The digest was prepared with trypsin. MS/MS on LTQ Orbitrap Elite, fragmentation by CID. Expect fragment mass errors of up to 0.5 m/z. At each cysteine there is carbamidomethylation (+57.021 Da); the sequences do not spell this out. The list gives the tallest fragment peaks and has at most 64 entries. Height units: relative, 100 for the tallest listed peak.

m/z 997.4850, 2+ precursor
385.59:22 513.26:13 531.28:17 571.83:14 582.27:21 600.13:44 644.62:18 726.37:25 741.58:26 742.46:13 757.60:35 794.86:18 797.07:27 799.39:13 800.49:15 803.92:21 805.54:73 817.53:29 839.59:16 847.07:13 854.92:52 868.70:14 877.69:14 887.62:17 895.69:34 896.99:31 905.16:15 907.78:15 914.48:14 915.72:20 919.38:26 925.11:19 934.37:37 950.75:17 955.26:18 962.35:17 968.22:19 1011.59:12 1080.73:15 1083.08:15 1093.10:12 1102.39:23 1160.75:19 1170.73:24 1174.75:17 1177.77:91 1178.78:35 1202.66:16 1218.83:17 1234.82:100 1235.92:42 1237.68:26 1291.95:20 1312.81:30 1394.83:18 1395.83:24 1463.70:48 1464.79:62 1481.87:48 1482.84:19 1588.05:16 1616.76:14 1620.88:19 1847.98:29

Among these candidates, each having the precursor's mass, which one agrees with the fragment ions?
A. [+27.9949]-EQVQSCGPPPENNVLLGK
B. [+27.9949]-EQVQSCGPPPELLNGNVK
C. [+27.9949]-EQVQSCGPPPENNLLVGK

Option B: [+27.9949]-EQVQSCGPPPELLNGNVK.

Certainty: 85%
Peak annotations:
ion	m/z
b4	513.26
y5	531.28
b5-H2O	582.27
y6	644.62
y14++	741.58
y7	757.60
b7-H2O	799.39
b7-NH3	800.49
y15++	805.54
b7	817.53
y16++	854.92
y8-H2O	868.70
b8	914.48
y17++	919.38
b9	1011.59
y10	1080.73
y11-NH3	1160.75
y11	1177.77
y11 M+1	1178.78
y12	1234.82
y12 M+1	1235.92
b11	1237.68
y13	1394.83
b13	1463.70
y14-NH3	1464.79
y14	1481.87
y14 M+1	1482.84
b15-H2O	1616.76
b17	1847.98